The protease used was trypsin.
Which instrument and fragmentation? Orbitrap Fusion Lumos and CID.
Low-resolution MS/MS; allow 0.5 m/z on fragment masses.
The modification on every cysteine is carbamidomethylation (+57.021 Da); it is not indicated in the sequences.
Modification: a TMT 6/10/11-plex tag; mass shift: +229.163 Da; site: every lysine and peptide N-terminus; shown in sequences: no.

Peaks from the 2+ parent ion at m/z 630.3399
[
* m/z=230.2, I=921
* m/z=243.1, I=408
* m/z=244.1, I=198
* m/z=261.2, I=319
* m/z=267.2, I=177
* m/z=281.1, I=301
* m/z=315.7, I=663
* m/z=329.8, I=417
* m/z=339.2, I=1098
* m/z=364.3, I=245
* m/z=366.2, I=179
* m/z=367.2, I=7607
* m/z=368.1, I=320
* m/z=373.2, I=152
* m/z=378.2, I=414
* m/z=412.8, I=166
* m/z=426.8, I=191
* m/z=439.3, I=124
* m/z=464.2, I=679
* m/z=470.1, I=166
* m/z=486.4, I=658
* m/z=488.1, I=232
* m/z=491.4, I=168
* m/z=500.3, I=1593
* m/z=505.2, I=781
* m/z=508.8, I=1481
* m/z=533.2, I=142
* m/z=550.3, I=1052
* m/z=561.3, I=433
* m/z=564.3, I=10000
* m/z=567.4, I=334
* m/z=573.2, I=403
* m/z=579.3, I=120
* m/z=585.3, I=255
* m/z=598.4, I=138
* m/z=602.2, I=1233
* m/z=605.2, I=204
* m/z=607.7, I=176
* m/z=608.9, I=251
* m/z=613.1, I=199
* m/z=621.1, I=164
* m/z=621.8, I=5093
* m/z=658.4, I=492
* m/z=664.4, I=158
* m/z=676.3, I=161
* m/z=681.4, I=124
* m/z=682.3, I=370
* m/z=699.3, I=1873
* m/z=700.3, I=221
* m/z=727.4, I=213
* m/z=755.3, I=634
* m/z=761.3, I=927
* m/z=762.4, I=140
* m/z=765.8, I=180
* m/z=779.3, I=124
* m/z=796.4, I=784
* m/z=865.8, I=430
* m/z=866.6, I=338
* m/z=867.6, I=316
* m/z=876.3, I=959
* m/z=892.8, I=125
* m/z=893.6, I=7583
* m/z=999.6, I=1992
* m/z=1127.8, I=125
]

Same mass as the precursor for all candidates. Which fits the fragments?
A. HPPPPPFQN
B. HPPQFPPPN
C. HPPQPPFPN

A: HPPPPPFQN.

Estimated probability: 99%
Peak assignments: b8++ = 564.3, b1 = 367.2, y8 = 893.6, p-H2O++ = 621.8, b7 = 999.6, y6 = 699.3, b7++ = 500.3, y5 = 602.2, a1 = 339.2, y8-NH3 = 876.3, y7 = 796.4, y4 = 505.2, b2 = 464.2, b5 = 755.3, b4 = 658.4, b3 = 561.3, b5++ = 378.2, y2-H2O = 243.1, y6-NH3 = 682.3, b1 isotope = 368.1, y2 = 261.2, y5-NH3 = 585.3, y4-NH3 = 488.1, y6 isotope = 700.3, a5 = 727.4